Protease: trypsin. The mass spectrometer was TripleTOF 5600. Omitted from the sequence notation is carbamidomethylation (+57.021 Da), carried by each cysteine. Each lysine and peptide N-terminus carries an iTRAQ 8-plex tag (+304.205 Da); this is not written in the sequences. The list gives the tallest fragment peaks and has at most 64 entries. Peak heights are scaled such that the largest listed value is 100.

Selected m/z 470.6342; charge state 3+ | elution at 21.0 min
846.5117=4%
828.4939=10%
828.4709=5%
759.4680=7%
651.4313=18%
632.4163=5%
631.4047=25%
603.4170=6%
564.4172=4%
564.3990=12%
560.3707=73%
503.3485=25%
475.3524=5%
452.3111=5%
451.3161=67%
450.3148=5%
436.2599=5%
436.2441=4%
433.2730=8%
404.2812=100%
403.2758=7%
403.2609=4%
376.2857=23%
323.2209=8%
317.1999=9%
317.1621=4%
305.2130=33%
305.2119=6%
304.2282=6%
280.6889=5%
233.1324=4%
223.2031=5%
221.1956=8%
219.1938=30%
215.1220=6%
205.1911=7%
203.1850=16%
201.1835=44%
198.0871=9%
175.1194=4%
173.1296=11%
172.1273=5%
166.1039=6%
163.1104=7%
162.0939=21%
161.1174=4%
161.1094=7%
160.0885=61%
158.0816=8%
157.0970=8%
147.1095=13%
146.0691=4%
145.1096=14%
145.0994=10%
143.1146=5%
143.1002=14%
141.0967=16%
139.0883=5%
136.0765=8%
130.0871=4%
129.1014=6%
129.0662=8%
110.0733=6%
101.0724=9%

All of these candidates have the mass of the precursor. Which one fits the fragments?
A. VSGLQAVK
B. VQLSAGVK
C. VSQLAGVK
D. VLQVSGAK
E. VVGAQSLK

It is E, VVGAQSLK. A count of matched b and y ions gives 2 for A, 2 for B, 2 for C, 2 for D and 9 for E.

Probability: 0.99
Matched peaks: 451.3161 y_1, 564.3990 y_2, 651.4313 y_3, 404.2812 b_1, 503.3485 b_2, 560.3707 b_3, 631.4047 b_4, 759.4680 b_5, 846.5117 b_6, 828.4939 b_6-H2O, 376.2857 a_1, 475.3524 a_2, 129.0662 int. GA, 129.1014 int. VG-CO, 157.0970 int. VG, 305.2119 tag ion